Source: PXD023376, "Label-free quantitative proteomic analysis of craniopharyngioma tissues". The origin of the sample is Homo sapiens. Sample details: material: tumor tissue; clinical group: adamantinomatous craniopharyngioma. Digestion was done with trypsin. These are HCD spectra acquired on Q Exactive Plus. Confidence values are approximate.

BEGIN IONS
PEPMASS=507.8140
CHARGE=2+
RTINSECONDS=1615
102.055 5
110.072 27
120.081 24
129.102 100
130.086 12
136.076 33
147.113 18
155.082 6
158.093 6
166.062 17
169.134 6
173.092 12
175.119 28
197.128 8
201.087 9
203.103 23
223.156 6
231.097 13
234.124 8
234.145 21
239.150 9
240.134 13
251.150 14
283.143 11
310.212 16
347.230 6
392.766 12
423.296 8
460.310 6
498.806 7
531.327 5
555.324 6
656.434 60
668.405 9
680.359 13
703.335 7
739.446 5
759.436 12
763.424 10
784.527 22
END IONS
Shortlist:
1. TEKPVLLSK 99%
Chemical formula: C46H83N11O14
Bonds covered: 6 of 8
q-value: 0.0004
Source protein: Hypoxia up-regulated protein 1 (HYOU1, Q9Y4L1)
Position in protein: 881-889
Precursor neutral mass: 1013.613 Da
Peak labels: 147.113 -> y1, 234.145 -> y2, 347.230 -> y3, 460.310 -> y4, 656.434 -> y6, 784.527 -> y7, 392.766 -> y7^2+, 231.097 -> b2, 555.324 -> b5, 668.405 -> b6, 129.102 -> y1-18, 130.086 -> y1-17, 203.103 -> a2, 498.806 -> precursor-18^2+, 310.212 -> int PVL, 423.296 -> int PVLL, 102.055 -> E immonium